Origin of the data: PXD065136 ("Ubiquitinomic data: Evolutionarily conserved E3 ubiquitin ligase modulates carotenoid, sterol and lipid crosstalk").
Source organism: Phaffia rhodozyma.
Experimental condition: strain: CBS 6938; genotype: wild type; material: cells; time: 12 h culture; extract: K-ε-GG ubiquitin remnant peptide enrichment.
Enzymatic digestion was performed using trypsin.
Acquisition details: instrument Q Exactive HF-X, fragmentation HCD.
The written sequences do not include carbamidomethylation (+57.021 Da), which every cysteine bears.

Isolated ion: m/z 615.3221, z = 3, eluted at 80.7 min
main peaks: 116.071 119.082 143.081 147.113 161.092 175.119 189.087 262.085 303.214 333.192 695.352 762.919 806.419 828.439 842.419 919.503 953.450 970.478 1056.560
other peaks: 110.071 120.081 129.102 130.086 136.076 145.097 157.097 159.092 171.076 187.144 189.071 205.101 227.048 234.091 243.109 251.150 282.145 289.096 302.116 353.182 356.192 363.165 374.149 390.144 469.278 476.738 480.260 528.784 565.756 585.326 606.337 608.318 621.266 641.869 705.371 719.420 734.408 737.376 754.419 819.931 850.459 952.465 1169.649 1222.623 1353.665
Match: STMGGQLLHLTGMVDKR
Probability: 99%
Modifications: none | Molecular formula: C77H134N24O24S2 | Backbone bonds with an ion: 11 of 16 | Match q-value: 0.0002 | Protein: Eukaryotic peptide chain release factor GTP-binding subunit (A0A0F7SH46) | Position in protein: 313-329 | Protein's organism: Phaffia rhodozyma | Measured neutral mass: 1842.944 Da
Interpreted peaks: 110.071 immonium H | 161.092 a2 | 171.076 b2-H2O | 175.119 y1 | 189.071 internal MG | 189.087 b2 | 243.109 internal GGQ | 251.150 internal LH | 302.116 b3-H2O | 303.214 y2 | 356.192 internal GGQL | 374.149 internal MGGQ | 528.784 y9++ | 585.326 y10++ | 641.869 y11++ | 705.371 y6 | 734.408 y13++ | 762.919 y14++ | 806.419 y7 | 819.931 y15-NH3++ | 828.439 y15++ | 919.503 y8 | 1056.560 y9 | 1169.649 y10
Another precursor seems to contribute: TCQFSQFWK (2+, m/z 616.28): 147.113 y1 | 262.085 b2 | 333.192 y2 | 390.144 b3 | 480.260 y3 | 608.318 y4 | 695.352 y5 | 842.419 y6 | 970.478 y7